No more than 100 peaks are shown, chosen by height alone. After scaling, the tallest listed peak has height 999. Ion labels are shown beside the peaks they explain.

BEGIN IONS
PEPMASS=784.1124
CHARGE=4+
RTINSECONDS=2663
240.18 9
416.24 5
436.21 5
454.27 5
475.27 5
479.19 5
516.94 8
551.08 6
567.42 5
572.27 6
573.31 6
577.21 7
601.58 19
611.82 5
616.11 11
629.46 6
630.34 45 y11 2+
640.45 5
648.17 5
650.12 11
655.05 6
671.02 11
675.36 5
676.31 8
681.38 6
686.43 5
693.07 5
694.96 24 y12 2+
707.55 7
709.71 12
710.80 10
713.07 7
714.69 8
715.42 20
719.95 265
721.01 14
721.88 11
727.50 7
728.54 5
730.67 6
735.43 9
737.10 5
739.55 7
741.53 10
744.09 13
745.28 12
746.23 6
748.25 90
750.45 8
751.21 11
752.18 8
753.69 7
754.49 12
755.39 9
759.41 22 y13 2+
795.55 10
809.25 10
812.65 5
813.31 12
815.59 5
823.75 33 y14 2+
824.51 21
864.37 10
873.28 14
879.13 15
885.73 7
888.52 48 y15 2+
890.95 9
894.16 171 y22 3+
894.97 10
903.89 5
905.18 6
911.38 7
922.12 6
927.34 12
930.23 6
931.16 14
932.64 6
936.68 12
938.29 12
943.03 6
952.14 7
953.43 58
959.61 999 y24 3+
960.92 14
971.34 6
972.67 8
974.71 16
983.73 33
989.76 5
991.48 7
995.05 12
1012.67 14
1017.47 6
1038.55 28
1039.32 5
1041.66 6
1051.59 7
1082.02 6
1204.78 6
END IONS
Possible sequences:
* GSIPVPKYEEEEEEEEGGISTQQC[+57.0215]RPR (90%)
Elemental formula: C130H205N37O51S | Theoretical neutral mass: 3132.4306 Da | Mass error: -3.2 ppm | From protein: Prickle-like protein 2 (Prickle2, Q80Y24) | Protein's organism: Mus musculus | Measured neutral mass: 3132.420 Da | Residues the ladder does not order: G1-I3, P4-V5, P6-E12, G17-R27

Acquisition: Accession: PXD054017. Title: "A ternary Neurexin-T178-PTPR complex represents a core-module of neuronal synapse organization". The study covers Mus musculus and Rattus norvegicus. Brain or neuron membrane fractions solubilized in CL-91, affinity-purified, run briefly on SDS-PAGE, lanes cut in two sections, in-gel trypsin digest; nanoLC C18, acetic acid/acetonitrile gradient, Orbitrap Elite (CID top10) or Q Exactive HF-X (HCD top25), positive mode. The sample: material: brain membrane fraction; treatment: affinity purification with anti-NRX1A; method: Orbitrap Elite, CID top10. Protease used: trypsin. Dissociation method: CID. Fragment m/z values are accurate only to about 0.5.